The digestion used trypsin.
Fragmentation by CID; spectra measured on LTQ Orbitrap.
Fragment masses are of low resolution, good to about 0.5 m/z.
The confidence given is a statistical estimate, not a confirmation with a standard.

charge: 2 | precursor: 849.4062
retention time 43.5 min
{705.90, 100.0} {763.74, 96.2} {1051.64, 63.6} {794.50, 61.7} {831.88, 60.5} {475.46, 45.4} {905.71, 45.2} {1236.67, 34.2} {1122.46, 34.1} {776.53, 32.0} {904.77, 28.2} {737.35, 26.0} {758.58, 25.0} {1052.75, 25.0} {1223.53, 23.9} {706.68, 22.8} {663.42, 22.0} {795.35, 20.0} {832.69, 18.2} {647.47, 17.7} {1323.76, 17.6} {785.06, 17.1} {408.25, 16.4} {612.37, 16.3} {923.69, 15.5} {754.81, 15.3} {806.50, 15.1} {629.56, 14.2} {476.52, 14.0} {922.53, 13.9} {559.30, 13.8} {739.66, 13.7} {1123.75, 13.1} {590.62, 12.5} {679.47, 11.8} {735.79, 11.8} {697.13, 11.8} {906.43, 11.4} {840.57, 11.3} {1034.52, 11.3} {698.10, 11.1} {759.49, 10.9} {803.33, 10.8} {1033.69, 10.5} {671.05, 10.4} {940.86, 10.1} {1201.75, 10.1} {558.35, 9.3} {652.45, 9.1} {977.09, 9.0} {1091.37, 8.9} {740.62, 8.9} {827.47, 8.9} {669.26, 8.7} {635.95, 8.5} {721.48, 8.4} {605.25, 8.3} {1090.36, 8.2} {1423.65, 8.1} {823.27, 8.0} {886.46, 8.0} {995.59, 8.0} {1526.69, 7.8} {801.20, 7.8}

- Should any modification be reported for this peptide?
  No modifications to list.

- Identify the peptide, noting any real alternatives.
  * TADSSNAEQGFDSLKK: very strong

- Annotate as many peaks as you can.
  {"y4": 475.46, "y4 iso1": 476.52, "b6-H2O": 558.35, "b6-NH3": 559.30, "b7": 647.47, "y13^2": 705.90, "y14^2": 763.74, "y7": 794.50, "y7 iso1": 795.35, "prec-H2O^2": 840.57, "b9-H2O": 886.46, "y8": 922.53, "y9": 1051.64, "y9 iso1": 1052.75, "b12": 1223.53, "y11": 1236.67, "y12": 1323.76, "b14": 1423.65}

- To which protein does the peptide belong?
  Chaperone protein ClpB (clpB, A0A8G2MPI4, Rhizobium leguminosarum), residues 149 to 164.